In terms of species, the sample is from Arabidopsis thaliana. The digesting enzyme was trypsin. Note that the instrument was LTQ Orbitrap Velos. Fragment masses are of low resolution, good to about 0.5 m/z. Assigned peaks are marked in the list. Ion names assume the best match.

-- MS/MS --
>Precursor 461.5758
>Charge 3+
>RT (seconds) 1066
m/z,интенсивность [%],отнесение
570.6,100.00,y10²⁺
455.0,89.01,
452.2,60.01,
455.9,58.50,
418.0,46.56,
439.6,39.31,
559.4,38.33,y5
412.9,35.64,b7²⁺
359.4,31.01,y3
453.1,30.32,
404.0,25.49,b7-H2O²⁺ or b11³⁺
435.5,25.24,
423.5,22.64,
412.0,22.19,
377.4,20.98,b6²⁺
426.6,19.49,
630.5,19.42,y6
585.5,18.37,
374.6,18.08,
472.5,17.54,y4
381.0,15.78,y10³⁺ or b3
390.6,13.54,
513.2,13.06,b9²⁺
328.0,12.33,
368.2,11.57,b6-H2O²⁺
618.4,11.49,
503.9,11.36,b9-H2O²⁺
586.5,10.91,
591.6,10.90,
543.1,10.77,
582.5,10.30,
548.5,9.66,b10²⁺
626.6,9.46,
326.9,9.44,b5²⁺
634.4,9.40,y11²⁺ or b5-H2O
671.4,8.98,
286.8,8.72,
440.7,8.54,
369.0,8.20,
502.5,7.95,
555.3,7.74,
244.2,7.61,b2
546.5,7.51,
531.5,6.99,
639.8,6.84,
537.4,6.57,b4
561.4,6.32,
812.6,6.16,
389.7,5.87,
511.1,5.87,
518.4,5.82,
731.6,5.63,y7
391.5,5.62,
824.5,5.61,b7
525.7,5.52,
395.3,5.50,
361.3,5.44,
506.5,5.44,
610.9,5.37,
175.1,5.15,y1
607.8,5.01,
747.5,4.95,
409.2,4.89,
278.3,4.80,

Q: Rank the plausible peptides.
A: DQHRDTASIALR
ID confidence: 0.99

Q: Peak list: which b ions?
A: b2, b4, b5, b6, b7, b9 and b10.

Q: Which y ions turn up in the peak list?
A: y1, y3, y4, y5, y6, y7 and y10.